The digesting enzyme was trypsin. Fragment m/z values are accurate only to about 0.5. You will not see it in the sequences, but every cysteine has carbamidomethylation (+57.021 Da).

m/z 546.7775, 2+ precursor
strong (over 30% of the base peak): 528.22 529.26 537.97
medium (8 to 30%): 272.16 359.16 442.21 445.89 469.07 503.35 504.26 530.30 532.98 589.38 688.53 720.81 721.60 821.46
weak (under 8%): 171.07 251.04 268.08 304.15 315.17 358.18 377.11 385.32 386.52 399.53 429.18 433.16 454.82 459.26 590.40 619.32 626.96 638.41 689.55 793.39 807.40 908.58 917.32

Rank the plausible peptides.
{"SPTW(+31.99)FGIPR": "strong, 90%"}

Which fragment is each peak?
- b3-H2O, 268.08
- y2, 272.16
- y3, 385.32
- y4, 442.21
- y7-H2O^2, 445.89
- y7^2, 454.82
- y8^2, 503.35
- b4, 504.26
- precursor-H2O^2, 537.97
- y5, 589.38
- y5 isotope, 590.40
- a7, 793.39
- y6, 807.40
- b7, 821.46
- y7, 908.58

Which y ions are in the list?
y2, y3, y4, y5, y6, y7 and y8.